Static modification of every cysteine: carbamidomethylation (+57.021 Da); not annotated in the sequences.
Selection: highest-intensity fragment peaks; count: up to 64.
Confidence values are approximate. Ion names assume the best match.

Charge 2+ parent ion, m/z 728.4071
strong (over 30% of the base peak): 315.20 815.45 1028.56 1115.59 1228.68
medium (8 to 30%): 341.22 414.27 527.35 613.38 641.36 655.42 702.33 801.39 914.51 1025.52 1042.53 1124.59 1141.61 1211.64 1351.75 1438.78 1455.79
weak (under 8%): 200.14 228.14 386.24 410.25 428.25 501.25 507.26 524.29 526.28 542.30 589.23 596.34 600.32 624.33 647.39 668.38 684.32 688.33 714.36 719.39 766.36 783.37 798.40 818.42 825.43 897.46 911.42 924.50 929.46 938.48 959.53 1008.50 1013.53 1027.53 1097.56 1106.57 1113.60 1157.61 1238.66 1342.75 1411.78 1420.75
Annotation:
315.20,y3
414.27,y4
527.35,y5
655.42,y6
815.45,y7
914.51,y8
1028.56,y9
1115.59,y10
1228.68,y11
228.14,b2
341.22,b3
428.25,b4
542.30,b5
641.36,b6
801.39,b7
929.46,b8
1042.53,b9
1141.61,b10
1238.66,b11
1097.56,y10-18
1211.64,y11-17
410.25,b4-18
524.29,b5-18
624.33,b6-17
783.37,b7-18
1025.52,b9-17
1124.59,b10-17
200.14,a2
1113.60,a10
719.39,prec-18^2
501.25,int. VCQL
Likeliest peptide: NILSNVCQLVPAK
Confidence in the match: almost certain
PTMs: only the fixed ones
Monoisotopic mass: 1454.7915 Da
Mass error: +5.6 ppm
Matched intensity: 79%
Bond coverage: 10 of 12
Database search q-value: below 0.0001
Residues the ladder does not order: N1-I2, A12-K13

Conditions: Sample species: Phytophthora nicotianae. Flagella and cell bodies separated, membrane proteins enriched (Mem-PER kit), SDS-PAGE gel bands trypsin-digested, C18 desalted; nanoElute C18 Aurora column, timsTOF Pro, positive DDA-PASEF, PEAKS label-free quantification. Sample details: material: zoospore flagella membrane fraction; time: zoospore stage; medium: V8 liquid medium, then 2% water agar for 7 days, zoospores released in water; extract: membrane-enriched (Mem-PER), SDS-PAGE gel band in-gel tryptic digest. Proteolysis: trypsin. Measurements were performed with timsTOF Pro as the instrument.